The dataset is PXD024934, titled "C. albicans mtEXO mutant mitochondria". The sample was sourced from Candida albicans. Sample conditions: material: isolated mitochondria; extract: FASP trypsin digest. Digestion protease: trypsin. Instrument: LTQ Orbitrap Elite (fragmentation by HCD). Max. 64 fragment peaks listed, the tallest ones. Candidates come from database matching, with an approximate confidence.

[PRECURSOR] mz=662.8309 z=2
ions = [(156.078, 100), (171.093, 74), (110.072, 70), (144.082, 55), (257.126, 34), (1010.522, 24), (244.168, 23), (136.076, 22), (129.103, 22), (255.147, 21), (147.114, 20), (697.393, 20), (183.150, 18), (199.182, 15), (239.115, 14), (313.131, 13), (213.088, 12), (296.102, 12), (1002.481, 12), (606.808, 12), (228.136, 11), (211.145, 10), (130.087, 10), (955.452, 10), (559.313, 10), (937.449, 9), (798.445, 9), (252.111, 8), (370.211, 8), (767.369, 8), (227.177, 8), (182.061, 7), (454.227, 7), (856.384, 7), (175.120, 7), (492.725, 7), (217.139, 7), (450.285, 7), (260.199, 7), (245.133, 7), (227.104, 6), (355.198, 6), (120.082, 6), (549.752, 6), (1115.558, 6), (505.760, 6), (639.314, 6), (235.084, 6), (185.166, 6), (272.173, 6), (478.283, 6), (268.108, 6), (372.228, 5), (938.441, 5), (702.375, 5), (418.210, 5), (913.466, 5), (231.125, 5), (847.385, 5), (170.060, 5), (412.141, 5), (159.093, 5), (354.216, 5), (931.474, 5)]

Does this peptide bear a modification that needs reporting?
Yep: carbamidomethylation on C5.

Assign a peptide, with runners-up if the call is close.
ILNHC[Carbamidomethyl]MSVLTH
Confidence: very strong, 99%

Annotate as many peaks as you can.
156.078 (y1); 110.072 (imm. H); 257.126 (y2); 199.182 (a2); 239.115 (y2-H2O); 955.452 (b8); 937.449 (b8-H2O); 370.211 (y3); 227.177 (b2); 856.384 (b7); 492.725 (y8++); 450.285 (a4); 549.752 (y9++); 478.283 (b4); 847.385 (y7); 412.141 (int NHC[Carbamidomethyl])

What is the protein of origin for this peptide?
Nuc2p (NUC2, Q5AH07), residues 195 to 205.

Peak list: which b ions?
b2, b4, b7 and b8.